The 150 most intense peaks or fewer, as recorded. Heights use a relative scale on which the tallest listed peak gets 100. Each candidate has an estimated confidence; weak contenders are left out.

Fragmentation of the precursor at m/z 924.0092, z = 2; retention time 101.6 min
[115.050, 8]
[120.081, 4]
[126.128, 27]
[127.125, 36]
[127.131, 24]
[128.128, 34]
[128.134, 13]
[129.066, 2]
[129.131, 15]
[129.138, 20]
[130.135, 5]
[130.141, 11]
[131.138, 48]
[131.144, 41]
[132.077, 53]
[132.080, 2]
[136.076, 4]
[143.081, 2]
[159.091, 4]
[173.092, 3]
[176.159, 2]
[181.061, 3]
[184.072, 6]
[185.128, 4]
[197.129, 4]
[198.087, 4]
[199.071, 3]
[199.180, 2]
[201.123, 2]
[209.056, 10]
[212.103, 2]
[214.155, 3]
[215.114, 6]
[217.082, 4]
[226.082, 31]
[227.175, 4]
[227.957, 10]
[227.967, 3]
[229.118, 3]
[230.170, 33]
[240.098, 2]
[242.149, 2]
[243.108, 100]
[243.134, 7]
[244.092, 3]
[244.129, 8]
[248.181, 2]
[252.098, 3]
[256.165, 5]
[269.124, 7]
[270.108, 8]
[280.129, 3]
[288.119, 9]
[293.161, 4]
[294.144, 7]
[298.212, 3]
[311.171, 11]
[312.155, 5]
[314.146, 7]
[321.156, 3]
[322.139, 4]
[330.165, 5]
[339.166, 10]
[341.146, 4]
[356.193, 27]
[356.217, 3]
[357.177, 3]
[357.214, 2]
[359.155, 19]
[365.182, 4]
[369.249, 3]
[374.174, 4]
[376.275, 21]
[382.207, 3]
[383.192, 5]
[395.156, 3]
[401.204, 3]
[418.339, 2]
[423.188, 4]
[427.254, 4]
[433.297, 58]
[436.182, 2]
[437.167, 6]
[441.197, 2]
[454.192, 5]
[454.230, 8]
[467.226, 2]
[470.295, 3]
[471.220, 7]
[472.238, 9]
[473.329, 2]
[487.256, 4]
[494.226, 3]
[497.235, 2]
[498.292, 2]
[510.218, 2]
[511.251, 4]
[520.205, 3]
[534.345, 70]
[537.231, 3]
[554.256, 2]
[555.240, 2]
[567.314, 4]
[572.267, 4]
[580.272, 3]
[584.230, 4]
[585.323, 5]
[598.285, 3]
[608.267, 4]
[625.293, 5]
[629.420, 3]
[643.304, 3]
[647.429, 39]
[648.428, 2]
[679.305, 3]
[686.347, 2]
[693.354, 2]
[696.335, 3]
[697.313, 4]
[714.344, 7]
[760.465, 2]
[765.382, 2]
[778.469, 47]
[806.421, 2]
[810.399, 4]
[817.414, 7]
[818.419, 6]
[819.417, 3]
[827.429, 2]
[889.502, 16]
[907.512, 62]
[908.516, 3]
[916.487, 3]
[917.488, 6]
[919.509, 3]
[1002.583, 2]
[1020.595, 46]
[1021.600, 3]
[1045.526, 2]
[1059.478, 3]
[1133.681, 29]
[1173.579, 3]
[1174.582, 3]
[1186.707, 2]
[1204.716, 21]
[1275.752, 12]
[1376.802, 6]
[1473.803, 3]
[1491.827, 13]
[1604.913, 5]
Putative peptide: NQIDTAALIEMLTGK[+229.1629]
Confidence: firm
Calculated mass: 1846.0073 Da; Mass error: -1.9 ppm; Intensity explained: 77%; Backbone bonds with an ion: 13 of 14; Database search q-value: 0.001; Order taken from the database: N1-Q2
Assigned peaks: reporter at 126.128; reporter at 127.125; reporter at 127.131; reporter at 128.128; reporter at 128.134; reporter at 129.131; reporter at 129.138; reporter at 130.135; reporter at 130.141; reporter at 131.138; reporter at 131.144; AA internal at 143.081; TA internal at 173.092; AL internal at 185.128; DT-H2O internal at 199.071; LI-CO internal at 199.180; ID-CO internal at 201.123; QI-CO internal at 214.155; a2 at 215.114; DT internal at 217.082; b2-NH3 at 226.082; LI internal at 227.175; ID internal at 229.118; whole tag at 230.170; QI internal at 242.149; b2 at 243.108; IE internal at 243.134; TAA internal at 244.129; AAL internal at 256.165; DTA-H2O internal at 270.108; DTA internal at 288.119; ALI internal at 298.212; IDT-H2O internal at 312.155; IDT internal at 330.165; b3-NH3 at 339.166; b3 at 356.193; LIE internal at 356.217; QID internal at 357.177; TAAL internal at 357.214; DTAA internal at 359.155; AALI internal at 369.249; IEM internal at 374.174; y1 at 376.275; IDTA internal at 401.204; ALIE internal at 427.254; y2 at 433.297; b4-NH3 at 454.192; b4 at 471.220; LIEM internal at 487.256; y3 at 534.345; b5-H2O at 554.256; b5-NH3 at 555.240; b5 at 572.267; b6-H2O at 625.293; y4-H2O at 629.420; b6 at 643.304; y4 at 647.429; y4 isotope at 648.428; a7 at 686.347; b7-H2O at 696.335; b7-NH3 at 697.313; b7 at 714.344; y5-H2O at 760.465; y5 at 778.469; b8-NH3 at 810.399; b8 at 827.429; y6-H2O at 889.502; y6 at 907.512; y6 isotope at 908.516; y7-H2O at 1002.583; y7 at 1020.595; y7 isotope at 1021.600; y8 at 1133.681; y9-H2O at 1186.707; y9 at 1204.716; y10 at 1275.752; y11 at 1376.802; y12 at 1491.827; y13 at 1604.913

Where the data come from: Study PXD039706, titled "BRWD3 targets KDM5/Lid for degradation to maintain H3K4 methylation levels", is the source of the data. The sample derives from Drosophila melanogaster. Sample details: material: embryos; time: 18-24 h after egg laying; extract: anti-HA immunoprecipitation; mixed conditions: BRWD3-HA IP and Oregon-R control IP, 3 replicates each. Proteolysis was carried out with trypsin. These are HCD spectra acquired on Orbitrap Fusion.